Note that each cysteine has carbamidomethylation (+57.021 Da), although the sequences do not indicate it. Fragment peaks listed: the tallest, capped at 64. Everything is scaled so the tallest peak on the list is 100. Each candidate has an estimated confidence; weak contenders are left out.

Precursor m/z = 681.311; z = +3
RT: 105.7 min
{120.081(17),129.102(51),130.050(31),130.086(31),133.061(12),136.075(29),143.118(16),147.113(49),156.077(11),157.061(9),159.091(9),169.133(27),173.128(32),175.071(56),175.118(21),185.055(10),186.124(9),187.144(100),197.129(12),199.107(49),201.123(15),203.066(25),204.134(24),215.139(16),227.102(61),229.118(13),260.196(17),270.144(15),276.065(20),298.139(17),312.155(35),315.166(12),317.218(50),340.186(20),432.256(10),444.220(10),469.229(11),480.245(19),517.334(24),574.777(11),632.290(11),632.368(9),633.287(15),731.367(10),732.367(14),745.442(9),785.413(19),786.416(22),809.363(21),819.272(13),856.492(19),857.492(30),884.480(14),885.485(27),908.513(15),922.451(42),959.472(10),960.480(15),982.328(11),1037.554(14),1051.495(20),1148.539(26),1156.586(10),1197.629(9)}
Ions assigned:
- 147.113: y1
- 260.196: y2
- 317.218: y3
- 517.334: y5
- 632.368: y6
- 745.442: y7
- 908.513: y8
- 1037.554: y9
- 203.066: b2
- 129.102: y1-H2O
- 130.086: y1-NH3
- 1156.586: y10-H2O
- 185.055: b2-H2O
- 298.139: b3-H2O
- 175.071: a2
- 136.075: imm Y
Best hit: DSIDCYNHEYIDSIGLK, probability 99%
Chemical formula: C88H132N22O32S
Monoisotopic mass: 2040.9099 Da
Cleavages seen: 9 of 16
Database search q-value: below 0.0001
Source protein: Plasmid-related membrane protein (PMI2454, B4EWS1)
Location: 115-131
Protein's organism: Proteus mirabilis
Precursor neutral mass: 2040.911 Da
Order not fixed by the main ion series: D1-S2, I3-H8, S13-I14
Probably co-isolated: RVEELTGVPVDIVSTGPDR (3+), giving y1 175.118, y4 444.220, y7 731.367, b7 785.413, b8 884.480, y9 959.472

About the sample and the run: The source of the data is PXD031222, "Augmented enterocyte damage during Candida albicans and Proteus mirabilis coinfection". Organisms in this study: Candida albicans and Proteus mirabilis HI4320. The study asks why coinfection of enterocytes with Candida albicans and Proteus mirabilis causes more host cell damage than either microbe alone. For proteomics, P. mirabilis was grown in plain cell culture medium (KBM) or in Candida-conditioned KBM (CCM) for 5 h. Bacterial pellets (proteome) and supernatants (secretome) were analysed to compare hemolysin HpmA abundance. Sample conditions: strain: HI4320; medium: KBM cell culture medium; treatment: none (unconditioned medium); time: 5 h. Proteolysis: trypsin. For these measurements the instrument was Q Exactive HF.